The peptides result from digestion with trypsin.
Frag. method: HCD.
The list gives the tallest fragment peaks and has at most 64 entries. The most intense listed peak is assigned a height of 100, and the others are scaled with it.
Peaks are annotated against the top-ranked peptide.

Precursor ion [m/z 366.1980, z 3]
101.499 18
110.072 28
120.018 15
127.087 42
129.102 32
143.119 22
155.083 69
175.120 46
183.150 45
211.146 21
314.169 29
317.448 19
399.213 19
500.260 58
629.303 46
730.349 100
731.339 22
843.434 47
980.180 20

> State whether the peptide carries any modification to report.
None to report.

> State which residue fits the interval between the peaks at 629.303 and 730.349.
The spacing of 101.046 matches threonine (T), whose residue mass is 101.048.

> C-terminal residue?
Arginine [R].

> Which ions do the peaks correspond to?
175.120 = y1 +R | 399.213 = y3 +SH | 500.260 = y4 +T | 629.303 = y5 +E | 730.349 = y6 +T | 843.434 = y7 +L | 314.169 = y8+++ +P | 129.102 = a2 | 127.087 = GP-CO internal | 155.083 = GP internal | 183.150 = PL-CO internal | 211.146 = PL internal | 110.072 = imm. H

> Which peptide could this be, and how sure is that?
VGPLTETSHR
Certainty: confident, 99%
Runners-up: none